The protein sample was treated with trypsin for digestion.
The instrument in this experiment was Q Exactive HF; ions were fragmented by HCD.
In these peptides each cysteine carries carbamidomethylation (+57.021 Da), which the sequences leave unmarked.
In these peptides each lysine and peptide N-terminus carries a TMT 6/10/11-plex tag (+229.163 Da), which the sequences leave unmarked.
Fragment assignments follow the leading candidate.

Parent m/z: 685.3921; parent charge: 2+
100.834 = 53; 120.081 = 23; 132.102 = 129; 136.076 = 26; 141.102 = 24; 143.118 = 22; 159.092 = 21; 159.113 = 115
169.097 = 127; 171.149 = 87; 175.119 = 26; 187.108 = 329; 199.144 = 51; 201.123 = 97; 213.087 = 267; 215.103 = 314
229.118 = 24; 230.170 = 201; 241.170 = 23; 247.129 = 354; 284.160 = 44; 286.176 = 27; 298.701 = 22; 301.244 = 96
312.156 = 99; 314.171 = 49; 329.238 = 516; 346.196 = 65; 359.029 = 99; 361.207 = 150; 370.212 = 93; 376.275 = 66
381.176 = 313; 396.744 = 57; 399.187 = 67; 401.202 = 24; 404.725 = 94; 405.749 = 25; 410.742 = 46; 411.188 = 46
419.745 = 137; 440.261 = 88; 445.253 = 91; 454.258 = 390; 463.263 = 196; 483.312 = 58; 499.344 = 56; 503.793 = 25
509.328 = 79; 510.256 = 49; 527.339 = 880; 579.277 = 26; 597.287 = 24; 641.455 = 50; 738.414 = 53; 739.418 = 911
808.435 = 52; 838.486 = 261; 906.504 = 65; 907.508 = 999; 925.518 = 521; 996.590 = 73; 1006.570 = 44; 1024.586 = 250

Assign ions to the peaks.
{"y1 +L": 132.102, "y2 +D": 247.129, "y3 +V": 346.196, "b1 +V": 329.238, "b3 +PT": 527.339, "b5 +PD": 739.418, "b6 +V": 838.486, "b7 +S": 925.518, "b8 +V": 1024.586, "y2-H2O": 229.118, "b3-H2O": 509.328, "b7-H2O": 907.508, "b8-H2O": 1006.570, "a1": 301.244, "a3": 499.344, "a8": 996.590, "internal-VS-CO": 159.113, "internal-VS-H2O": 169.097, "internal-VV-CO": 171.149, "internal-VS": 187.108, "internal-VV": 199.144, "internal-PD": 213.087, "internal-DV": 215.103, "internal-VSV": 286.176, "internal-PDV": 312.156, "internal-VVD": 314.171, "internal-PDVS": 399.187, "internal-DVSV": 401.202, "internal-PTPD": 411.188, "internal-PTPDV": 510.256, "internal-PTPDVS": 597.287, "tag ion": 230.170}

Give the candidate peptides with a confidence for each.
VPTPDVSVVDL
Confidence: high, 99%
Other contenders: none found

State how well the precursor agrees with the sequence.
The calculated m/z equals 685.3924; accordingly, the error equals -0.5 ppm.

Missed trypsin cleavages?
No missed cleavages.

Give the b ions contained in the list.
b1, b3, b5, b6, b7 and b8.